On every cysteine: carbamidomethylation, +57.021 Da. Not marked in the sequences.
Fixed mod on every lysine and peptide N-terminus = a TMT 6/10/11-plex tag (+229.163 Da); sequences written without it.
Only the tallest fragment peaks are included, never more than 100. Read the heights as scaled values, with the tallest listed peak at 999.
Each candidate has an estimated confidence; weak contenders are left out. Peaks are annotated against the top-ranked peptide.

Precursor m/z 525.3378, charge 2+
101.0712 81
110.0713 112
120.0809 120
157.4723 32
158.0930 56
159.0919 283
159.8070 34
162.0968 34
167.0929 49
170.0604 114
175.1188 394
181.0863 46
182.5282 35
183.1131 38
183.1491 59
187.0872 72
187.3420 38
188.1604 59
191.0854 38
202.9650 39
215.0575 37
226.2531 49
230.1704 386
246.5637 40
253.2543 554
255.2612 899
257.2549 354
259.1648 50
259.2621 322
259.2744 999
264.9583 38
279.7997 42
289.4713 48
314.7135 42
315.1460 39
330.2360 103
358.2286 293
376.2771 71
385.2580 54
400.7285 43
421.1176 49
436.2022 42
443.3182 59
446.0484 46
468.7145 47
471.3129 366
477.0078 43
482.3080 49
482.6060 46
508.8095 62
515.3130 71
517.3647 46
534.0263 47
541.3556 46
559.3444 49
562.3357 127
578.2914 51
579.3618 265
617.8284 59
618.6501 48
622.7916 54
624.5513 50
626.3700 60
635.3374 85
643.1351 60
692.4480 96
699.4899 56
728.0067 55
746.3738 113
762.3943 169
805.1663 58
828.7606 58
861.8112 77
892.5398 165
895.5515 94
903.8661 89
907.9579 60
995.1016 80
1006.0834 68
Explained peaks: {"Imm-Q": 101.0712, "y1-NH3": 158.0930, "y1": 175.1188, "whole tag": 230.1704, "a1": 330.2360, "b1": 358.2286, "y3": 385.2580, "a2": 443.3182, "b2": 471.3129, "y4": 482.3080, "y5-NH3": 562.3357, "y5": 579.3618, "y6": 692.4480}
Plausible peptides:
* QLPPPIR (98%)
Modifications: only the fixed ones | Chemical formula: C46[13C]4H85N12[15N]O11 | Calculated monoisotopic mass: 1048.6596 Da | Intensity explained: 25% | Cleavages seen: 5 of 6 | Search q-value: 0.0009 | Protein match: Transglutaminase-like domain-containing protein (MGAL_10B086807, A0A8B6H439) | Protein's organism: Mytilus galloprovincialis | Neutral mass: 1048.661 Da | Order not shown by the fragments: P5-I6

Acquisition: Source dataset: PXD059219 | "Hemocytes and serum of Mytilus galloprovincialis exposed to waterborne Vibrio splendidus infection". The analysed material came from Mytilus galloprovincialis. Conditions of this sample: run type: fraction series; material: hemocytes; tmt mix: 5 control and 5 Vibrio splendidus infected pools; fraction: high pH fraction 6. The protease here was trypsin. Measured on LTQ Orbitrap Elite.